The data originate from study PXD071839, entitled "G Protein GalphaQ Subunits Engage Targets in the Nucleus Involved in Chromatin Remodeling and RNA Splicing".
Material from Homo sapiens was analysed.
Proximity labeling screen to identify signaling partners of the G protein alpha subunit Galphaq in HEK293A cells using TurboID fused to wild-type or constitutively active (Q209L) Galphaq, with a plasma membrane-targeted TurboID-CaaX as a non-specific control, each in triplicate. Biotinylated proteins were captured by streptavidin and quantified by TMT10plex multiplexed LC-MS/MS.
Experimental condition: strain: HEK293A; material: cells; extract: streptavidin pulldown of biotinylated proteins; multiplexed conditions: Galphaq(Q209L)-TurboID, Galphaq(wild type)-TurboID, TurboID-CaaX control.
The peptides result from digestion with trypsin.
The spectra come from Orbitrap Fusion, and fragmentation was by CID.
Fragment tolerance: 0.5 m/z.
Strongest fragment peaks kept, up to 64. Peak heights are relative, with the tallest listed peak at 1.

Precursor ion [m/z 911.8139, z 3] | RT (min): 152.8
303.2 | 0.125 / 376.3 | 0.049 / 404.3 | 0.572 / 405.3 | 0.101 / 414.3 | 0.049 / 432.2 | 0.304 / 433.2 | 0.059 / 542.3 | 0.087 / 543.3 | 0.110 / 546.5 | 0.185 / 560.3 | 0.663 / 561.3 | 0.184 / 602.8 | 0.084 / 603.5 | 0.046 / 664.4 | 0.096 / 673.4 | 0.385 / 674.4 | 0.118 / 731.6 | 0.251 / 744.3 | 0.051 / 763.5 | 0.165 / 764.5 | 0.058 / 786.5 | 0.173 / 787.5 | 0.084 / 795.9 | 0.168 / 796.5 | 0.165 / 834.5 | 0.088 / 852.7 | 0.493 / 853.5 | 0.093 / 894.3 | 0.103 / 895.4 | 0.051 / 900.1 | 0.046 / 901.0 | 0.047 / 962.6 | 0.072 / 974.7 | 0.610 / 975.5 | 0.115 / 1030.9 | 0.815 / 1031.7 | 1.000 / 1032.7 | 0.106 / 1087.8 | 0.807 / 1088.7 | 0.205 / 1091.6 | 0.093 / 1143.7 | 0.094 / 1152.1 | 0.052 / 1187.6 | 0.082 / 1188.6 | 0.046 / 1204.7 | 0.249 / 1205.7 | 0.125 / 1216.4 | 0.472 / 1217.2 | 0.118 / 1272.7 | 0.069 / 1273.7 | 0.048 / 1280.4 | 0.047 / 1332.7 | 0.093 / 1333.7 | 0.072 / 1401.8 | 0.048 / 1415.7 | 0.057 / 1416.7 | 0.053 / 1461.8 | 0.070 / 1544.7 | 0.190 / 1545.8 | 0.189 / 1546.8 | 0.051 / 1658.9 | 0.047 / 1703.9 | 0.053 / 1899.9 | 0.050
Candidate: [TMTpro]-VPYVAQEIQEEIDELLQEQR - near certain, 99%
Molecular formula: C114[13C]7H194N28[15N]2O41
Mass error: +0.2 ppm
Explained intensity: 76%
Bonds covered: 17 of 19
Protein's organism: Homo sapiens
Residues the ladder does not order: P2-Y3, D13-E14
Peak labels: 303.2: y2 | 376.3: a1 | 404.3: b1 | 405.3: b1 isotope | 414.3: y3-H2O | 432.2: y3 | 433.2: y3 isotope | 542.3: y4-H2O | 543.3: y4-NH3 | 546.5: b7^2+ | 560.3: y4 | 561.3: y4 isotope | 664.4: b3 | 673.4: y5 | 674.4: y5 isotope | 731.6: b10^2+ | 763.5: b4 | 764.5: b4 isotope | 786.5: y6 | 787.5: y6 isotope | 795.9: b11^2+ | 834.5: b5 | 852.7: b12^2+ | 901.0: b13-H2O^2+ | 962.6: b6 | 974.7: b14^2+ | 1030.9: b15^2+ | 1087.8: b16^2+ | 1091.6: b7 | 1143.7: y9 | 1152.1: b17^2+ | 1187.6: b8-NH3 | 1188.6: b8-NH3 isotope | 1204.7: b8 | 1205.7: b8 isotope | 1216.4: b18^2+ | 1272.7: y10 | 1273.7: y10 isotope | 1280.4: b19^2+ | 1332.7: b9 | 1333.7: b9 isotope | 1401.8: y11 | 1461.8: b10 | 1703.9: b12 | 1899.9: y15